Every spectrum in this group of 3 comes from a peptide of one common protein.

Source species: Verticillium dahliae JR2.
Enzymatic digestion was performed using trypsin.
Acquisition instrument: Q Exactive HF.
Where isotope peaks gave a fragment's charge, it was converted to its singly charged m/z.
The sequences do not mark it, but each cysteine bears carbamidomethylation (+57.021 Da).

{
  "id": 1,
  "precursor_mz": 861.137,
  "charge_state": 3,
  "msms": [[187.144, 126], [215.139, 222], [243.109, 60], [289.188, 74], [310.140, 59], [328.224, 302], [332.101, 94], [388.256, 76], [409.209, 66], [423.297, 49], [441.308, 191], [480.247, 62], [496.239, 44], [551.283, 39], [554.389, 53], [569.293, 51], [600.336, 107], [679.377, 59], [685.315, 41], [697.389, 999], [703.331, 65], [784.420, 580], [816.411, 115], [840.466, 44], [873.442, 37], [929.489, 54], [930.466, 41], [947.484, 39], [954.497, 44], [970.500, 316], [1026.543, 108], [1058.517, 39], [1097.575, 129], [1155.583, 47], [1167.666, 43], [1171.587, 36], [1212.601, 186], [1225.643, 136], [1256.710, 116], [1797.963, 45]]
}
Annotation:
- y3, 289.19
- y4, 388.26
- y6, 600.34
- y7, 697.39
- y8, 784.42
- y9, 970.50
- y11, 1155.58
- y12, 1212.60
- b2, 215.14
- b3, 328.22
- b4, 441.31
- b5, 554.39
- b12, 1256.71
- b17, 1797.96
- b21++, 1097.58
- y7-H2O, 679.38
- y11-H2O++, 569.29
- b4-H2O, 423.30
- b11-H2O, 1167.67
- a2, 187.14
- internal GGQ, 243.11
- internal PPD, 310.14
- internal PPDV, 409.21
- internal PPDVA, 480.25
- internal PPDVAA, 551.28
Likeliest peptide: TLLLIGEKDTTAIGGQWSPPDVAAK
ID confidence: 0.99
Next best: n/a

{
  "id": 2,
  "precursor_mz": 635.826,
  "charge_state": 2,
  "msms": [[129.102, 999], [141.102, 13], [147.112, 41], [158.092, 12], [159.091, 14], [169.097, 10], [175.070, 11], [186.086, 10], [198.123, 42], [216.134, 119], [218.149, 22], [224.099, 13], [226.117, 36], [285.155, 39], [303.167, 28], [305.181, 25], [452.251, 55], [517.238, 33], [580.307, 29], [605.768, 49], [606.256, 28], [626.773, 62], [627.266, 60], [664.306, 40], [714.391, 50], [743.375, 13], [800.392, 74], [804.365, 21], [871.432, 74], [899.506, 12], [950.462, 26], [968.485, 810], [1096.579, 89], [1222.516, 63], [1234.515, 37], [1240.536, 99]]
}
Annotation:
- y1, 147.11
- y2, 218.15
- y3, 305.18
- y4, 452.25
- y5, 580.31
- y6, 743.38
- y7, 800.39
- y8, 871.43
- y9, 968.49
- y10, 1096.58
- b2, 175.07
- b3, 303.17
- y1-H2O, 129.10
- y9-H2O, 950.46
- b3-H2O, 285.16
- internal PA-CO, 141.10
- internal PA, 169.10
- internal SK-H2O, 198.12
- internal SK, 216.13
- internal PAG, 226.12
- internal PAGYQ, 517.24
- internal PAGYQF, 664.31
Likeliest peptide: SSKPAGYQFSAK
ID confidence: 0.99
Next best: n/a

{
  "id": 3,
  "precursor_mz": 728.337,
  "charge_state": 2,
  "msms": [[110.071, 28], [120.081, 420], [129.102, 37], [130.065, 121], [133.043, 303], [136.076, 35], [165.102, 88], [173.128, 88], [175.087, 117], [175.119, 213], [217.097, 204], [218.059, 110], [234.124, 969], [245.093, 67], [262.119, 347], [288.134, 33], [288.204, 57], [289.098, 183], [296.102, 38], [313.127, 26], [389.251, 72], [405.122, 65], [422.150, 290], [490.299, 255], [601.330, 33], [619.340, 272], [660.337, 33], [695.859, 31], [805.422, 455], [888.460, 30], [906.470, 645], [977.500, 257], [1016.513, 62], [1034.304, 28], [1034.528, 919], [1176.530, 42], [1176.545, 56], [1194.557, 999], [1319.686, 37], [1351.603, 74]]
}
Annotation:
- y1, 175.12
- y2, 288.20
- y3, 389.25
- y4, 490.30
- y5, 619.34
- y6, 805.42
- y7, 906.47
- y8, 977.50
- y9, 1034.53
- y10, 1194.56
- b2, 262.12
- b3, 422.15
- y5-H2O, 601.33
- y7-H2O, 888.46
- y9-H2O, 1016.51
- y10-H2O, 1176.55
- b2-NH3, 245.09
- b3-NH3, 405.12
- a2, 234.12
- internal CG, 218.06
- internal TW, 288.13
- internal CGA, 289.10
- imm. F, 120.08
- imm. C(cam), 133.04
Likeliest peptide: NFCGATWETTIR
ID confidence: 0.99
Next best: n/a

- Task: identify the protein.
  AB hydrolase-1 domain-containing protein (BJF96_g7481, A0A2J8DPK6).

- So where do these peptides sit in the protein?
  NFCGATWETTIR (84-95), SSKPAGYQFSAK (115-126), TLLLIGEKDTTAIGGQWSPPDVAAK (269-293).

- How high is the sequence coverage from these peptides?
  Coverage 14% (49/341 residues).